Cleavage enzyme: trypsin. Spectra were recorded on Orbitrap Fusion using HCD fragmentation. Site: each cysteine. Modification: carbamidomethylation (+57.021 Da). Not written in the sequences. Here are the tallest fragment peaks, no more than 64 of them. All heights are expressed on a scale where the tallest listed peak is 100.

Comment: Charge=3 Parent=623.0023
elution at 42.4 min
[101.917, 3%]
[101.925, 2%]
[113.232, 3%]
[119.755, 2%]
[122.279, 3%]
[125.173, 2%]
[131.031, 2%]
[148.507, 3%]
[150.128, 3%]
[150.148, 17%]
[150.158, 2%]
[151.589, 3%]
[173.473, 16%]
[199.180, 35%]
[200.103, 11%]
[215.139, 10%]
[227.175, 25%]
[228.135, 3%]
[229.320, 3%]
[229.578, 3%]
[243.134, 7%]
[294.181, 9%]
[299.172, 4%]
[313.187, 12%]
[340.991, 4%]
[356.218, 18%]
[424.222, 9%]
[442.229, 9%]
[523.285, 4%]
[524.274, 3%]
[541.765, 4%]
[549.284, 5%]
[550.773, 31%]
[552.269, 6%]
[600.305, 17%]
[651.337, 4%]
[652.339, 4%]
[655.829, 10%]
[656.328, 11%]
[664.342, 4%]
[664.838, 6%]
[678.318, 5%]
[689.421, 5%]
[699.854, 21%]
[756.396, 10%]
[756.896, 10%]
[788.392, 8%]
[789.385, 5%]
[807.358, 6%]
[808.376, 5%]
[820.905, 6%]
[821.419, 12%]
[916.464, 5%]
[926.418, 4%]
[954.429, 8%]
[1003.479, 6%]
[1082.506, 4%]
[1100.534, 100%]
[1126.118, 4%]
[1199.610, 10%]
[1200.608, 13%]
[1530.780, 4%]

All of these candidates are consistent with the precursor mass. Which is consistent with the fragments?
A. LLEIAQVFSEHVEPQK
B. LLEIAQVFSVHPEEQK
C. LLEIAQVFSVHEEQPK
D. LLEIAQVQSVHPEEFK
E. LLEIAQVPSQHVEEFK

Candidate E.

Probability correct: 0.99
Fragment assignments:
y2: 294.181
y4: 552.269
y5: 651.337
y6: 788.392
y7: 916.464
y8: 1003.479
y9: 1100.534
y9++: 550.773
y10: 1199.610
y10++: 600.305
y11++: 664.342
y12++: 699.854
y13++: 756.396
y14++: 820.905
b2: 227.175
b3: 356.218
y9-H2O++: 541.765
y11-NH3++: 655.829
a2: 199.180
int AQ: 200.103
int LE-CO: 215.139
int QV: 228.135
int LE: 243.134
int AQV: 299.172
int IAQ: 313.187
int EIAQ: 442.229
int PSQHVE: 678.318
y11-NH3++ 13C: 656.328
y13++ 13C: 756.896
y10 13C: 1200.608